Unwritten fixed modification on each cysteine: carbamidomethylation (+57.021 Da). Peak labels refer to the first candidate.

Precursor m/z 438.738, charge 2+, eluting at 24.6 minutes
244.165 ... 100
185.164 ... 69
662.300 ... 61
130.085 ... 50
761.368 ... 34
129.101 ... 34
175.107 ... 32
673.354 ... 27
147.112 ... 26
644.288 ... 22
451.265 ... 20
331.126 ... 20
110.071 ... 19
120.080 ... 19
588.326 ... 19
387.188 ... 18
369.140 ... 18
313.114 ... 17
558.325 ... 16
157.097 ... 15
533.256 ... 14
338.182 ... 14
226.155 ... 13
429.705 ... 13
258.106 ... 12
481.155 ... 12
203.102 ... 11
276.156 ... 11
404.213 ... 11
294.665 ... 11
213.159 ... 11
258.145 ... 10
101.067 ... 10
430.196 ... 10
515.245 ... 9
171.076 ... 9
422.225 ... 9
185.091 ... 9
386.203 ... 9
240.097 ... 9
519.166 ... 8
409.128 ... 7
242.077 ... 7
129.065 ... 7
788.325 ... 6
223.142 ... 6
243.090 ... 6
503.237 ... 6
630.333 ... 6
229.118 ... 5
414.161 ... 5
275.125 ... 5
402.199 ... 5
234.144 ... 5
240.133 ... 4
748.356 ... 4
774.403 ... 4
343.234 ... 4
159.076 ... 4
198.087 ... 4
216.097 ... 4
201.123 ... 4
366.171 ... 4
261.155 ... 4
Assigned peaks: immonium H 110.071, y1-H2O 129.101, y1-NH3 130.085, y1 147.112, y4++ 244.165, y2 261.155, b2 275.125, b4 503.237
Putative IDs:
* HHDLINK: 95%
Modifications: none
Explained intensity: 25%
Bond coverage: 5 of 6
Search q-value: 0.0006
Probably co-isolated: TTDGSAVPK/2 at m/z 438.23, with b2 203.102, y3 343.234, y6 558.325, y7 673.354, y8 774.403

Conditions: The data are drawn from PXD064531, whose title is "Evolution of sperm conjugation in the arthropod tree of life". Proteolytic enzyme: trypsin. Instrument used: Orbitrap Fusion Lumos.